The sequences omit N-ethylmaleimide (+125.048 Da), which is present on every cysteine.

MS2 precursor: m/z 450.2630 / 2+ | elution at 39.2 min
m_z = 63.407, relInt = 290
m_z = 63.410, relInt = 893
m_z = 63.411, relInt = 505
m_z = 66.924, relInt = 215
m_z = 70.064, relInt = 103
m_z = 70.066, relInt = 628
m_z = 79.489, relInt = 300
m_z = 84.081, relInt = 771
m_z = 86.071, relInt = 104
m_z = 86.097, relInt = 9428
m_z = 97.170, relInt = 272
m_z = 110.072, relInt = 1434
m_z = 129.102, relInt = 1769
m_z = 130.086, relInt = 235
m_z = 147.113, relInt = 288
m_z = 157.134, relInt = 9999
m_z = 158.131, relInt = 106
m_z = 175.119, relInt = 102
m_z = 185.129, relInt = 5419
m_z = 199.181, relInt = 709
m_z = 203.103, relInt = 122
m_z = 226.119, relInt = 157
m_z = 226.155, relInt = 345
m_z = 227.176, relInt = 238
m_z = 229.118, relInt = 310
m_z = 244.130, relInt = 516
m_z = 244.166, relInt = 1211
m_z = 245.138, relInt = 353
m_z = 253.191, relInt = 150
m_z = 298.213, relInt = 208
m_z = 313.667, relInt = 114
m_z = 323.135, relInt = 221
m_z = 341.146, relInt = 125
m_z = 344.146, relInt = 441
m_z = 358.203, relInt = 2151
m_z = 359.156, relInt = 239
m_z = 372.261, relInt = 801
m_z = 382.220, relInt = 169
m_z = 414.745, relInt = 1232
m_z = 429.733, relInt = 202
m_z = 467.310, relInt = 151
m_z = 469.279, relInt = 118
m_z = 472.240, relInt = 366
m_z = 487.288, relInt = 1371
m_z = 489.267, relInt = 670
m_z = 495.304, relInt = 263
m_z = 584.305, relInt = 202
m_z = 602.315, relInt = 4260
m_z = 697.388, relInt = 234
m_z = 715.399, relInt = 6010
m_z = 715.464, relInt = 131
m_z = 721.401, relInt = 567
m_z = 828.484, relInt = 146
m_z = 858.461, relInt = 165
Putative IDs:
  ALIDDKPK	99%
Elemental formula: C40H70N10O13
Calculated mass: 898.5124 Da
Share of listed intensity explained: 86%
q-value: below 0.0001
Organism: Drosophila melanogaster
Precursor neutral mass: 898.511 Da
Stretches of unproven order: none
Peaks accounted for: a2 (157.134), imm(L/I) (86.097), y6 (715.399), b2 (185.129), y5 (602.315), y6++ (358.203), y1-H2O (129.102), y4 (487.288), y7++ (414.745), y2 (244.166), y3 (372.261), imm(K-NH3) (84.081), internal LI-CO (199.181), imm(P) (70.066), internal DK (244.130), internal IDD (344.146), internal IDDK (472.240), y2-H2O (226.155), internal ID (229.118), y1 (147.113), internal DDK (359.156), internal LI (227.176), y1-NH3 (130.086), y6-H2O (697.388), b3 (298.213), y5-H2O (584.305), y7 (828.484), y4-H2O (469.279)
Further peaks fit a co-eluting peptide: RPQLPEHPGTSK, 3+, precursor 449.58. Ions: b3 (382.220), y5 (489.267), b4 (495.304), b6 (721.401), b7 (858.461)

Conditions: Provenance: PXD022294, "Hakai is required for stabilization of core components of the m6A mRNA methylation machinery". The sample was prepared from Drosophila melanogaster. Sample conditions: strain: S2R+; material: cells; genotype: control knockdown (lacZ dsRNA). Protein cleavage by trypsin. Note that the data were acquired on Q Exactive Plus with HCD fragmentation.